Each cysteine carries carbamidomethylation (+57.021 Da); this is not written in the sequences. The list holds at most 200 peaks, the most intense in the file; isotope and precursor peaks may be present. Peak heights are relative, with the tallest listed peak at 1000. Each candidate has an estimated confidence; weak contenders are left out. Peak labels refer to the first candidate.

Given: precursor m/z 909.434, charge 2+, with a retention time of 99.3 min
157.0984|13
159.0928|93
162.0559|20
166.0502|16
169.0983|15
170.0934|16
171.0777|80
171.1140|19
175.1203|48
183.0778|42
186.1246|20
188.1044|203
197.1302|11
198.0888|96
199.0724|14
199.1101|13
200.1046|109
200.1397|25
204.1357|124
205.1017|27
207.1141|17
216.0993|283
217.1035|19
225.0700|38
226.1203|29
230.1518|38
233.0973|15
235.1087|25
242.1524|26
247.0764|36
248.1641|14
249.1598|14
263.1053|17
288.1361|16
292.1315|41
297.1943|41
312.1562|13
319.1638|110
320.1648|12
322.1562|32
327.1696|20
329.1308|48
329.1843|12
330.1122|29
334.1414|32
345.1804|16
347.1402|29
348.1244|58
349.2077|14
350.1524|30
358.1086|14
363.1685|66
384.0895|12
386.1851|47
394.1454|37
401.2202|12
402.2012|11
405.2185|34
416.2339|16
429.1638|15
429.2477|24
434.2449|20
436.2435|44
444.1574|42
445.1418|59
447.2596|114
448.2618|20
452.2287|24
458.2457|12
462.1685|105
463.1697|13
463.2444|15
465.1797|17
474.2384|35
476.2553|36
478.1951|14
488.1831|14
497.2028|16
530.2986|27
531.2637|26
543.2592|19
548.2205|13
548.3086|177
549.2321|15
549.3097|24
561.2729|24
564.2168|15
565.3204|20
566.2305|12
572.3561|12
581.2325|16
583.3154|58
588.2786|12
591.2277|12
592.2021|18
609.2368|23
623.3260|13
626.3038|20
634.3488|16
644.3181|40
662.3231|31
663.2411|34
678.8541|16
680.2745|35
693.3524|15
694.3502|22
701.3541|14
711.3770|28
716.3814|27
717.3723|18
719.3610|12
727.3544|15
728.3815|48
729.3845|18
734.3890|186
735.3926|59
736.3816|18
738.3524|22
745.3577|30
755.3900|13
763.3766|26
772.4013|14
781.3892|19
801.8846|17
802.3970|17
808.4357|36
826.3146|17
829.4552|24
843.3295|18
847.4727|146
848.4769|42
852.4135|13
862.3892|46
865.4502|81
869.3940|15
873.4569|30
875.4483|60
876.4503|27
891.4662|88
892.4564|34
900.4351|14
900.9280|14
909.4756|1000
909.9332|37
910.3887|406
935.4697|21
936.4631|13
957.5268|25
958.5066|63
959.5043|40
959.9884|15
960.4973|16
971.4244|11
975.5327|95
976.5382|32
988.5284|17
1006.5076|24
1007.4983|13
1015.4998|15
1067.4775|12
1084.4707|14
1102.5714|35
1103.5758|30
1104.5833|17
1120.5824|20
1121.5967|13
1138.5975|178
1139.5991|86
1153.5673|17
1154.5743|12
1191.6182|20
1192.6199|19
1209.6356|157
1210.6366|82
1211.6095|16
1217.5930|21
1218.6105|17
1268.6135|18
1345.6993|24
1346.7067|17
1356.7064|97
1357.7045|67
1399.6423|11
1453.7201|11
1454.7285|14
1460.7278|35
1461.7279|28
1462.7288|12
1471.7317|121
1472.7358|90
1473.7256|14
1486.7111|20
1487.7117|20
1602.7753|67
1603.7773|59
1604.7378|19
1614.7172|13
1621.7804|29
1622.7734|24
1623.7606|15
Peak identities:
y2 +GK 204.1357
y3 +D 319.1638
y4 +K 447.2596
y5 +T 548.3086
y6 +W 734.3890
y7 +L 847.4727
y8 +Q 975.5327
y9 +Y 1138.5975
y10 +A 1209.6356
y11 +F 1356.7064
y11++ 678.8541
y12 +D 1471.7317
y13 +M 1602.7753
y13++ 801.8846
y14++ +T 852.4135
b2 +NT 216.0993
b3 +M 347.1402
b4 +D 462.1685
b5 +F 609.2368
b6 +A 680.2745
y2-H2O 186.1246
y4-H2O 429.2477
y5-H2O 530.2986
y6-H2O 716.3814
y7-H2O 829.4552
y8-H2O 957.5268
y8-NH3 958.5066
y9-H2O 1120.5824
y10-H2O 1191.6182
y12-H2O 1453.7201
b2-H2O 198.0888
b2-NH3 199.0724
b3-H2O 329.1308
b3-NH3 330.1122
b4-H2O 444.1574
b4-NH3 445.1418
b5-H2O 591.2277
b7-NH3 826.3146
a2 188.1044
precursor-H2O++ 900.4351
TM-CO internal 205.1017
AY-CO internal 207.1141
TK internal 230.1518
TM internal 233.0973
AY internal 235.1087
QL internal 242.1524
MD internal 247.0764
DF internal 263.1053
WT internal 288.1361
YQ internal 292.1315
TKD-H2O internal 327.1696
DFA internal 334.1414
TKD internal 345.1804
TMD internal 348.1244
AYQ internal 363.1685
MDF internal 394.1454
LWT internal 401.2202
TKDG internal 402.2012
YQL internal 405.2185
WTK internal 416.2339
AYQL internal 476.2553
DFAY internal 497.2028
WTKD internal 531.2637
W immonium 159.0928
b2 M+1 217.1035
y3 M+1 320.1648
y4 M+1 448.2618
b4 M+1 463.1697
y5 M+1 549.3097
y6 M+1 735.3926
y7 M+1 848.4769
y8-NH3 M+1 959.5043
y8 M+1 976.5382
y9 M+1 1139.5991
y10-H2O M+1 1192.6199
y10 M+1 1210.6366
y11 M+1 1357.7045
y12-H2O M+1 1454.7285
y12 M+1 1472.7358
y13 M+1 1603.7773
Call: NTMDFAYQLWTKDGK
Assignment confidence: firm
PTMs: none | Share of listed intensity explained: 50% | Cleavages seen: 13 of 14 | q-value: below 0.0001

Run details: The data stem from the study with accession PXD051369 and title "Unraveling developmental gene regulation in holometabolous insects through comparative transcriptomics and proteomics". Taxon: Bombyx mori. Experimental condition: material: whole animal; time: egg, freshly laid (white); stage: egg. Digestion enzyme: trypsin. Acquisition details: instrument Orbitrap Exploris 480, fragmentation HCD.